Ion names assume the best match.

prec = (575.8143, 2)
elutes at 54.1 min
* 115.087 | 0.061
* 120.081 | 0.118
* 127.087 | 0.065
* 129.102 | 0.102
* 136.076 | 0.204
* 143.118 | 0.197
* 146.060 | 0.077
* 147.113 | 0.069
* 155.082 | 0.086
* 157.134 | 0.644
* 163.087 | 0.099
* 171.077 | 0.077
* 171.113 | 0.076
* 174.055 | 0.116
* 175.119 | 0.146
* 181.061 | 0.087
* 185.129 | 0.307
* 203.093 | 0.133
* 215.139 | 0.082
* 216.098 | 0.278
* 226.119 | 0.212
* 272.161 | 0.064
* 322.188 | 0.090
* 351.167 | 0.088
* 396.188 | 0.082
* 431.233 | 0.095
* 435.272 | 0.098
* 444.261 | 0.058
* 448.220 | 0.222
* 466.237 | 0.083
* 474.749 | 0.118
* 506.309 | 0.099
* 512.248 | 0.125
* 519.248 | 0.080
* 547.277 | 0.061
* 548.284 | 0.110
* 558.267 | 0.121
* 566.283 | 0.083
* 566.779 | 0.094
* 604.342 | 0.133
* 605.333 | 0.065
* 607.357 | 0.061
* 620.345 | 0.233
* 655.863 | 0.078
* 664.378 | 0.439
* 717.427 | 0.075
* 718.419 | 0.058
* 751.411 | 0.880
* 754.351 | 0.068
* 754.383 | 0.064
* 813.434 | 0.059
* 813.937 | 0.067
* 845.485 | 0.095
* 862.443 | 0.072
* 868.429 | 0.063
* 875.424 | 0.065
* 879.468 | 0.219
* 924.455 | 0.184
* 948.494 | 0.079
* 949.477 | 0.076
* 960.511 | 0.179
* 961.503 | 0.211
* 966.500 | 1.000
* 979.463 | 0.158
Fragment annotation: 966.50 y(9), 751.41 y(7), 157.13 a(2), 664.38 y(6), 185.13 b(2), 216.10 SQ internal, 879.47 y(8), 175.12 y(1), 120.08 immonium F, 474.75 y(9)-H2O^2+, 506.31 y(4), 435.27 y(3), 431.23 y(8)-H2O^2+, 322.19 y(2), 948.49 y(9)-H2O, 949.48 y(9)-NH3, 862.44 y(8)-NH3, 272.16 b(3), 607.36 y(5)
Proposed peptide: AISQSGTALFR (confident, 99%)
Formula: C50H83N15O16; Intensity explained: 50%; Cleavages seen: 9 of 10; Precursor neutral mass: 1149.614 Da; Order taken from the database: A1-I2

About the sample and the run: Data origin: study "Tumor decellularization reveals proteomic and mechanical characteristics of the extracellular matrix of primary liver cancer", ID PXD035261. The biological material was derived from Homo sapiens. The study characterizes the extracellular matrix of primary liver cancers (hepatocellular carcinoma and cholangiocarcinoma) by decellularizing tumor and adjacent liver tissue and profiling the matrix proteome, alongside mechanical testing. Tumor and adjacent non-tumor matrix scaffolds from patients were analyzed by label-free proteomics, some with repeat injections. The digesting enzyme was trypsin. Tandem mass spectra were obtained on Orbitrap Fusion Lumos by means of HCD fragmentation.